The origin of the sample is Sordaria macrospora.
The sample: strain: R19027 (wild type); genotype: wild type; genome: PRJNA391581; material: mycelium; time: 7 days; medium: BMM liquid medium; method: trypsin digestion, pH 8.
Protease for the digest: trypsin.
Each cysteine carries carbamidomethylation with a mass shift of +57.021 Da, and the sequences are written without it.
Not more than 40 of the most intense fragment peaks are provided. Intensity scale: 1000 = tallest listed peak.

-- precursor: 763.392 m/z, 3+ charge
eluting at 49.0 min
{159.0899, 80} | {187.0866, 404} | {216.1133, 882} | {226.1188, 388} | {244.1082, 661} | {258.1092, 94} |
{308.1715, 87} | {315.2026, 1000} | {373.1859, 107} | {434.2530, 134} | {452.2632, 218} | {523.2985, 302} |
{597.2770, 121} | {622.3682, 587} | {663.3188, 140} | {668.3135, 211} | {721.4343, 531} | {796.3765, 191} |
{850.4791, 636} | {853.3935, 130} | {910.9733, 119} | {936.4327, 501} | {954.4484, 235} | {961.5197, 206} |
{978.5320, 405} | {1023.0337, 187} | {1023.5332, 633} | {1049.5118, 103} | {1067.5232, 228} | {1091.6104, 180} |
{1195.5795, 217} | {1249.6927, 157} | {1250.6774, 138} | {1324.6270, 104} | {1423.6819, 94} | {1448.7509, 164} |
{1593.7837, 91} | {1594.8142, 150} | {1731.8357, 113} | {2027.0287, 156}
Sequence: GWPQFSHAQGTLQEVVAHPAK [firm, 99%]
Molecular formula: C104H154N30O29; Intensity explained: 63%; Backbone bonds with an ion: 9 of 20; From protein: Enoyl reductase (ER) domain-containing protein (SMACR_06812, A0A8S8ZI93); Protein's organism: Sordaria macrospora; Neutral mass: 2287.154 Da
Ion assignments: immonium W at 159.0899, a2 at 216.1133, internal PQ at 226.1188, b2 at 244.1082, internal QE at 258.1092, internal VAH at 308.1715, y3 at 315.2026, internal PQF at 373.1859, y4-H2O at 434.2530, y4 at 452.2632, y5 at 523.2985, internal PQFSH at 597.2770, y6 at 622.3682, internal PQFSHA at 668.3135, y7 at 721.4343, y8 at 850.4791, y9-NH3 at 961.5197, y9 at 978.5320, y19^2 at 1023.0337, y12 at 1249.6927